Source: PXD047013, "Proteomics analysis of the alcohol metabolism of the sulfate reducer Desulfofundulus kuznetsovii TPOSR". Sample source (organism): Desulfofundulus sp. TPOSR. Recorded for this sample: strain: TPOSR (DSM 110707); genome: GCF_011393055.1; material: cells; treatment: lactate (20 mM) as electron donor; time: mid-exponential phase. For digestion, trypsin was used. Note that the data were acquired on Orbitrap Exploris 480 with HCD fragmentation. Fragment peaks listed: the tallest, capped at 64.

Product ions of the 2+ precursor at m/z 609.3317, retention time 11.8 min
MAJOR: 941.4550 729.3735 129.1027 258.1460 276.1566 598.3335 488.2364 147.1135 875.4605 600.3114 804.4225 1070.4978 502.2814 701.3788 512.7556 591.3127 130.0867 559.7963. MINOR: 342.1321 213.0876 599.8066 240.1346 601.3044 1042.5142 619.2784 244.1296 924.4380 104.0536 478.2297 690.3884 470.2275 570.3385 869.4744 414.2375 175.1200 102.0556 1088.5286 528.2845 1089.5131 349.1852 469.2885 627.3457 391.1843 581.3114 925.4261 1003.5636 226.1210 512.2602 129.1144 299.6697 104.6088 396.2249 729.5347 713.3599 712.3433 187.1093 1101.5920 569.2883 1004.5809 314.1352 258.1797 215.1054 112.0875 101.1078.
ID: VDKANVLESSR - firm
Chemical formula: C50H88N16O19 | Monoisotopic mass: 1216.6412 Da | Precursor mass error: +6.3 ppm | Explained intensity: 21% | Bonds covered: 9 of 10 | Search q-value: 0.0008 | Residues whose order the peaks leave open: none
Ions assigned: 175.1200 [y1], 349.1852 [y3], 478.2297 [y4], 591.3127 [y5], 690.3884 [y6], 804.4225 [y7], 875.4605 [y8], 1003.5636 [y9], 502.2814 [y9 2+], 559.7963 [y10 2+], 215.1054 [b2], 414.2375 [b4], 528.2845 [b5], 627.3457 [b6], 869.4744 [b8], 396.2249 [b4-H2O], 187.1093 [a2], 101.1078 [imm(K)], 102.0556 [imm(E)], 112.0875 [imm(R-NH3)], 129.1144 [imm(R)]